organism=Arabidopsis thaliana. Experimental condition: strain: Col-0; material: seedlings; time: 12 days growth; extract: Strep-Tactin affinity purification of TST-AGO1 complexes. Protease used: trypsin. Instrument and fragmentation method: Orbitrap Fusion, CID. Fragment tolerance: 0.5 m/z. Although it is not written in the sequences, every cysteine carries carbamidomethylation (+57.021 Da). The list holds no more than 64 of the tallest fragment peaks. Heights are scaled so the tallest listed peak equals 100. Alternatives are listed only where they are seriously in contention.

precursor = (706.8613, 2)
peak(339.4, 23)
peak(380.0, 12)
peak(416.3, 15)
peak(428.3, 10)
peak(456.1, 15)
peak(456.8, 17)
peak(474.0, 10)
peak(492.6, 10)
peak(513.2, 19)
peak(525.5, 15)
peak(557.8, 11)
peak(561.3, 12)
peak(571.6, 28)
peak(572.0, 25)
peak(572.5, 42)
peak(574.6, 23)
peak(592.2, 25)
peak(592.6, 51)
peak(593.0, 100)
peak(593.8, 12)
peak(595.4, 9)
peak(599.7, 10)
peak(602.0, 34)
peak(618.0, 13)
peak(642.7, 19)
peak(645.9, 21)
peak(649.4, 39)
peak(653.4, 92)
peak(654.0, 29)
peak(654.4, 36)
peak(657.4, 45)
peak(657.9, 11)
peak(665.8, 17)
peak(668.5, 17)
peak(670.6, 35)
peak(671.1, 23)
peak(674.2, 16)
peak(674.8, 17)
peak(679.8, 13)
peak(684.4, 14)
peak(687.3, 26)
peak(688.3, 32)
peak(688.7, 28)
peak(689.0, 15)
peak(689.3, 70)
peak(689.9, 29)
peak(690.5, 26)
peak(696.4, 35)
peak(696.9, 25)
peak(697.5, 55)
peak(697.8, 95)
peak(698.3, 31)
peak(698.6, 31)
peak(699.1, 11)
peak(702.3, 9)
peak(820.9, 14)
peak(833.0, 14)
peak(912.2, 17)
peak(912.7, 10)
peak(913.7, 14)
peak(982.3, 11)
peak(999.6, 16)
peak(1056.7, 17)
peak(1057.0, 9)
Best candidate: KLDGSPNTSGPPSR
Match confidence: 0.90
Elemental formula: C58H97N19O22
Theoretical neutral mass: 1411.7056 Da
Order taken from the database: K1-D3, P6-S9, P11-R14
What each peak is: 456.1 [y4]; 513.2 [y5]; 456.8 [y9++]; 999.6 [y10]; 1056.7 [y11]; 684.4 [y7-NH3 or a7]; 697.8 [prec-H2O++]